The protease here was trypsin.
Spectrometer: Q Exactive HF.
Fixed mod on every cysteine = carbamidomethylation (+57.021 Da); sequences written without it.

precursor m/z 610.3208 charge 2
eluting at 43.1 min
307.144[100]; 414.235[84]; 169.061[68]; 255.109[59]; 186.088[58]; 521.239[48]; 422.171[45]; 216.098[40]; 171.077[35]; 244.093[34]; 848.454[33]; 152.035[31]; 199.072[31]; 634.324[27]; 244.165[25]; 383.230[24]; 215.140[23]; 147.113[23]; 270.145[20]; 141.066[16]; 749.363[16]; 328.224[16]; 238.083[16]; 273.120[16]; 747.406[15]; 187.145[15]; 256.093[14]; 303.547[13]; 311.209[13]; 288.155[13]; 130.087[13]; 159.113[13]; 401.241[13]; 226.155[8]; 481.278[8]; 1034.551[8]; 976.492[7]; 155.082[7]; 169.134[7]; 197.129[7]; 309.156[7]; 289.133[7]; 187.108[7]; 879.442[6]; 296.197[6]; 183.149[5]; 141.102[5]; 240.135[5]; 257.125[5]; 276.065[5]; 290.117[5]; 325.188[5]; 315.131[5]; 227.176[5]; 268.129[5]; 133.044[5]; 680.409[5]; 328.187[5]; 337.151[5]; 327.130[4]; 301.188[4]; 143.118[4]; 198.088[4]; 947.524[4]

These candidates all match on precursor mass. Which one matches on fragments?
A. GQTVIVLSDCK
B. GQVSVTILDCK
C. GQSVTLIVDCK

GQSVTLIVDCK, candidate C.

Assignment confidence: 99%
Labelled peaks: y1-NH3 at 130.087; imm(C(cam)) at 133.044; y1 at 147.113; SV-CO internal at 159.113; b2-NH3 at 169.061; b2 at 186.088; SV internal at 187.108; TL-CO internal at 187.145; TL-H2O internal at 197.129; QS-H2O internal at 198.088; TL internal at 215.140; QS internal at 216.098; LI internal at 227.176; b3-H2O at 255.109; b3-NH3 at 256.093; SVT-H2O internal at 270.145; b3 at 273.120; DC internal at 276.065; SVT internal at 288.155; y2-H2O at 289.133; y2-NH3 at 290.117; y2 at 307.144; IVD internal at 328.187; TLI internal at 328.224; SVTL internal at 401.241; y3 at 422.171; y4 at 521.239; y5 at 634.324; y6 at 747.406; y7 at 848.454; y8 at 947.524; y9 at 1034.551